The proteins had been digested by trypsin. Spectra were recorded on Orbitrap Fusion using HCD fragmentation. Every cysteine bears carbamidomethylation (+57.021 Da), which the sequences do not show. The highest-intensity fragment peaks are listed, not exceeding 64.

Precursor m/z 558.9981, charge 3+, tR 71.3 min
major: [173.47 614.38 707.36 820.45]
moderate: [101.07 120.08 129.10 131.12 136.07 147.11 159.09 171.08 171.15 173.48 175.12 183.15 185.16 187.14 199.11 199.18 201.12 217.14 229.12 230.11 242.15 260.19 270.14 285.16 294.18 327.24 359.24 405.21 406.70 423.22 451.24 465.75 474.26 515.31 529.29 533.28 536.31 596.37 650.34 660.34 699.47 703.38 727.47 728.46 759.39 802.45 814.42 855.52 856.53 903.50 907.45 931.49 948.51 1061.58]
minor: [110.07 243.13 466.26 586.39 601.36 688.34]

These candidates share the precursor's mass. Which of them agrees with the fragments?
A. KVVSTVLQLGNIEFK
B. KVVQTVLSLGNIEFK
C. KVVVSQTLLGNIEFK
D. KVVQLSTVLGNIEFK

The answer is KVVSTVLQLGNIEFK, option A. Tally of matched b and y ions: 14 for A, 9 for B, 9 for C and 9 for D.

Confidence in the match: very strong
Peaks accounted for: 101.07 [immonium Q], 120.08 [immonium F], 129.10 [y1-H2O], 147.11 [y1], 201.12 [internal-TV], 242.15 [internal-LQ], 243.13 [internal-IE], 294.18 [y2], 327.24 [b3], 405.21 [y3-H2O], 423.22 [y3], 465.75 [y8-H2O^2], 515.31 [b5], 536.31 [y4], 586.39 [a6], 596.37 [b6-H2O], 614.38 [b6], 650.34 [y5], 699.47 [a7], 707.36 [y6], 727.47 [b7], 802.45 [y7-H2O], 820.45 [y7], 855.52 [b8], 931.49 [y8-NH3], 948.51 [y8], 1061.58 [y9]